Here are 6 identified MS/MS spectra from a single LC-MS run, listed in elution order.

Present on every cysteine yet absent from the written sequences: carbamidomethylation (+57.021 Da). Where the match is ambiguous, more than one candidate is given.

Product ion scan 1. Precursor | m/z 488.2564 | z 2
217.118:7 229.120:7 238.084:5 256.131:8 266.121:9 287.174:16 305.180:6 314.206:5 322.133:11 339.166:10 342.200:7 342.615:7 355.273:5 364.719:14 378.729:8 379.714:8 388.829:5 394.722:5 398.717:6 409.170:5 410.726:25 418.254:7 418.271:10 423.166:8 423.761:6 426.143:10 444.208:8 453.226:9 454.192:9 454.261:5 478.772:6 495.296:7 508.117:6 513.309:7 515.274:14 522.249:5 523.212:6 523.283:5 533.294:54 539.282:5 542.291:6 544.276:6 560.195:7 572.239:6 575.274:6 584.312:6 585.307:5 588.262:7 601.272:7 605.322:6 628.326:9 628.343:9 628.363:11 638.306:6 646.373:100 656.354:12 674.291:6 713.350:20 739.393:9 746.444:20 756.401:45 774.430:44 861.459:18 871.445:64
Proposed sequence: NSQLDLASK
How sure: 0.99
Calculated monoisotopic mass: 974.5033 Da; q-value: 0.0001
Fragment ions: 305.180: y3, 418.271: y4, 533.294: y5, 646.373: y6, 774.430: y7, 861.459: y8, 217.118: y2-NH3, 287.174: y3-H2O, 515.274: y5-H2O, 628.363: y6-H2O, 342.200: int. LDL, 444.208: int. SQLD

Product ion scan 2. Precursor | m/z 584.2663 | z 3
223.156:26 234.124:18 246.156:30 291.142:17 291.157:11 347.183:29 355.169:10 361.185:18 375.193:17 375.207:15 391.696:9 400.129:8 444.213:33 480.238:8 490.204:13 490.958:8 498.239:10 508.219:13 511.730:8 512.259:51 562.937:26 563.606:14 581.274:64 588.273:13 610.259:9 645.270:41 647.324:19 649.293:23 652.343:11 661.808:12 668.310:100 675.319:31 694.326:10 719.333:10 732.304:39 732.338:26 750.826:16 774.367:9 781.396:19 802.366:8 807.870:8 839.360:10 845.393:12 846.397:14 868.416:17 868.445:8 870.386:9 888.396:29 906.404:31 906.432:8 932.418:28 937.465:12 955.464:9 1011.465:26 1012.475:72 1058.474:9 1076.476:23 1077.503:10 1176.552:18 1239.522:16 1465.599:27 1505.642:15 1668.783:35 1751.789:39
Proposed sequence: HLNFYGSSLSHM[+15.9949]DAR
How sure: 0.99
Calculated monoisotopic mass: 1749.7893 Da; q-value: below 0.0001
Fragment ions: 246.156: y2, 361.185: y3, 508.219: y4, 645.270: y5, 732.304: y6, 845.393: y7, 932.418: y8, 1076.476: y10, 1239.522: y11, 750.826: y13^2, 512.259: b4, 675.319: b5, 732.338: b6, 906.404: b8, 1505.642: b13, 490.204: y4-H2O, 581.274: y5-CH4SO, 668.310: y6-CH4SO, 781.396: y7-CH4SO, 1012.475: y10-CH4SO, 1058.474: y10-H2O, 347.183: b3-H2O, 888.396: b8-H2O, 223.156: a2, 647.324: a5, 562.937: parent-CH4SO^3, 400.129: int. HM[+15.9949]D

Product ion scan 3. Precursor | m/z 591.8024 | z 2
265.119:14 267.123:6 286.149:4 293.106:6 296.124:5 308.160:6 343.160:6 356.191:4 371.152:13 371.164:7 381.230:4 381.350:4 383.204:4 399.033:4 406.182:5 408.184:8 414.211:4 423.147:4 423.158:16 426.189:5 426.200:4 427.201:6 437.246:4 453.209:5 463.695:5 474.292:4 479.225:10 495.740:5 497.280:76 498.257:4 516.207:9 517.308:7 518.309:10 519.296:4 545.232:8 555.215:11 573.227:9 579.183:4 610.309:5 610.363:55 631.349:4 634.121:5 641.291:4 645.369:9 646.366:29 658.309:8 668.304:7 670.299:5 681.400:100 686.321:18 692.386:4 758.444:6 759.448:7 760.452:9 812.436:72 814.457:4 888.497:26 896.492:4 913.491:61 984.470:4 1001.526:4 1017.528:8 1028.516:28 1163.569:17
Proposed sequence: GPDTMALPQPR
How sure: 0.99
Calculated monoisotopic mass: 1181.5863 Da; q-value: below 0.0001
Fragment ions: 497.280: y4, 610.363: y5, 681.400: y6, 812.436: y7, 913.491: y8, 1028.516: y9, 371.152: b4, 573.227: b6, 686.321: b7, 383.204: y3-NH3, 555.215: b6-H2O, 668.304: b7-H2O, 343.160: a4, 545.232: a6, 516.207: int. PDTMA

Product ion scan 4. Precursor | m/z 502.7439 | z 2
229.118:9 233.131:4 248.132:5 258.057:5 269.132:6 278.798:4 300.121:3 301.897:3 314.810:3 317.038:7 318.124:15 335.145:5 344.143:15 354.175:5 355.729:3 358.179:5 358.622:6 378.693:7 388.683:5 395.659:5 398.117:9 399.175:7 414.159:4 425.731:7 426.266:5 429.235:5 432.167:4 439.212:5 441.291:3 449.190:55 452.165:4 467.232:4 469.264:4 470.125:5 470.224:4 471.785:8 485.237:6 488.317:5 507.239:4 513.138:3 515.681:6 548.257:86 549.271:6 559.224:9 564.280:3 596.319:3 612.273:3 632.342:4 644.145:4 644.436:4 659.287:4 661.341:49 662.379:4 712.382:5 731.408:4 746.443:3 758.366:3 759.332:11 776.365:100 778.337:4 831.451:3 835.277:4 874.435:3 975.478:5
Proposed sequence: DLDLVNCR
How sure: 0.99
Calculated monoisotopic mass: 1003.4757 Da; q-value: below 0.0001
Fragment ions: 335.145: y2, 449.190: y3, 548.257: y4, 661.341: y5, 776.365: y6, 388.683: y6^2, 229.118: b2, 344.143: b3, 318.124: y2-NH3, 432.167: y3-NH3, 439.212: b4-H2O

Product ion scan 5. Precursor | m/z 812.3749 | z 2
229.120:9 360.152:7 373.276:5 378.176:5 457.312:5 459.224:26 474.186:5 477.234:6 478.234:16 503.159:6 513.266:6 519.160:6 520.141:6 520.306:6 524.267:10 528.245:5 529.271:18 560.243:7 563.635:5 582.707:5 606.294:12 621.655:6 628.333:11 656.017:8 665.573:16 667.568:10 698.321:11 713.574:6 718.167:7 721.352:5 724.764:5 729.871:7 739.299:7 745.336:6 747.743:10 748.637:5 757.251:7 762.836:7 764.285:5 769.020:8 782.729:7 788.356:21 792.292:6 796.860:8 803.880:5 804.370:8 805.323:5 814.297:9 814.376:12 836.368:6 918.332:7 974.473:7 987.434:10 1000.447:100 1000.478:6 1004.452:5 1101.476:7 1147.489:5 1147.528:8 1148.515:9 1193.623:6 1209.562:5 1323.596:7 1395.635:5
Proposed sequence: VEFTFPDCVPEGAR
How sure: 0.99
Calculated monoisotopic mass: 1622.7399 Da; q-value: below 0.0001
Fragment ions: 529.271: y5, 628.333: y6, 1000.447: y9, 1147.528: y10, 1395.635: y12, 698.321: y12^2, 762.836: y13^2, 229.120: b2, 477.234: b4, 721.352: b6, 836.368: b7, 459.224: b4-H2O, 606.294: b5-H2O, 360.152: int. FPD

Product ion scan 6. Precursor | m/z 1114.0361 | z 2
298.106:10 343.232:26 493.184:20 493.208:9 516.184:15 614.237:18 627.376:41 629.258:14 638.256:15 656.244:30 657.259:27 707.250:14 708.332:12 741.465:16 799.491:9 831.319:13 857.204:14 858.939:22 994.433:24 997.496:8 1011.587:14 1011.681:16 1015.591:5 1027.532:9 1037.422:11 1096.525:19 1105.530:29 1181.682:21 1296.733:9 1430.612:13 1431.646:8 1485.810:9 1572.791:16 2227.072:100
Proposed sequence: ESEFYSSTDGLDVGIGQVPVK
How sure: 0.90
Calculated monoisotopic mass: 2226.0692 Da; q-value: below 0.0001
Fragment ions: 343.232: y3, 627.376: y6, 1011.587: y10, 1181.682: y12, 1296.733: y13, 493.184: b4, 656.244: b5, 1430.612: b13, 858.939: y17-H2O^2, 997.496: y19-NH3^2, 638.256: b5-H2O, 1105.530: parent-NH3^2, 2227.072: parent

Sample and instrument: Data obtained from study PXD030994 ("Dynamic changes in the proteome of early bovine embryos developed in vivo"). This sample is of Bos taurus origin. Conditions of this sample: strain: Holstein (donor dams); material: pooled embryos; setting: developed in vivo; time: 8-12 cell stage. Peptides were produced with trypsin as the protease. Mass spectrometer: timsTOF Pro.